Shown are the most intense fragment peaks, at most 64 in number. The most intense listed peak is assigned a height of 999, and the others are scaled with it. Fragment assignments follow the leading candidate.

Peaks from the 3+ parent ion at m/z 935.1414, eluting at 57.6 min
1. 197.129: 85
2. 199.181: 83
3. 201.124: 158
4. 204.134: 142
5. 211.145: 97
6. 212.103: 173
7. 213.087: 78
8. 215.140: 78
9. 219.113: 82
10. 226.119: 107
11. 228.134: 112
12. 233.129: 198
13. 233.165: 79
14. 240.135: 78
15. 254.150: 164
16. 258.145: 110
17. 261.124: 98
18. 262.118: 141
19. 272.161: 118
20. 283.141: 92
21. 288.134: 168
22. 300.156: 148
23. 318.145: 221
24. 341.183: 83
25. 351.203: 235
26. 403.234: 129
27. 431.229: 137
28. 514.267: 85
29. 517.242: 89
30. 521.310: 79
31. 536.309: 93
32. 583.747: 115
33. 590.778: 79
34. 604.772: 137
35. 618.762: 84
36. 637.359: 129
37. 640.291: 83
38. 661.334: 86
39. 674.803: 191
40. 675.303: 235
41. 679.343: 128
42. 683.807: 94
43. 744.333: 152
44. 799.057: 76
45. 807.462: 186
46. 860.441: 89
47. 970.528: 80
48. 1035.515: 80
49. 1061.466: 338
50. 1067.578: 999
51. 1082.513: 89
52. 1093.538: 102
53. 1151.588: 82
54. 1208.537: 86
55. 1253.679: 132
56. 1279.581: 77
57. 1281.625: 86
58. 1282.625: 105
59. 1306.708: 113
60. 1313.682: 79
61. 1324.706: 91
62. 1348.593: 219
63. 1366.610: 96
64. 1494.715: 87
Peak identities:
1067.578,y9
1061.466,b10
675.303,b13-H2O^2+ iso1
318.145,int PGY
1348.593,b13-H2O
674.803,b13-H2O^2+
807.462,y7
254.150,int ASI-H2O
744.333,b7
431.229,int PYGI
604.772,b11^2+
1253.679,y11
637.359,y5
679.343,int PYGITF
272.161,int ASI
1306.708,y12-H2O
258.145,y2-H2O
1366.610,b13
683.807,b13^2+
536.309,y4
1324.706,y12
1208.537,b11
640.291,b12^2+
970.528,y8
1279.581,b12
Likeliest peptide: IGFSDHSPGYFASIASVPYGITFIEK
How sure: strong, 90%
Other possibilities: none
PTMs: none | Error: +4.2 ppm | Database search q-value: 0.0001 | From protein: Sialic acid synthase NeuB (neuB, B6EHB9) | Protein's organism: Aliivibrio salmonicida | Neutral mass: 2802.402 Da | Order not fixed by the main ion series: I1-S7, P8-Y10, S16-V17, G20-I21, F23-K26

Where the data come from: The sample was obtained from Aliivibrio salmonicida LFI1238. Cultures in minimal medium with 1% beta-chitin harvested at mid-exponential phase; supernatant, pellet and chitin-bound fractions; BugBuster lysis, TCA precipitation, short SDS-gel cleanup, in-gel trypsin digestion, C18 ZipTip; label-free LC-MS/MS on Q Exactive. Recorded for this sample: strain: LFI1238; medium: minimal medium with 1% beta-chitin as sole carbon source; time: mid-exponential phase. Proteins were subjected to digestion with trypsin. Acquisition details: instrument Q Exactive, fragmentation HCD.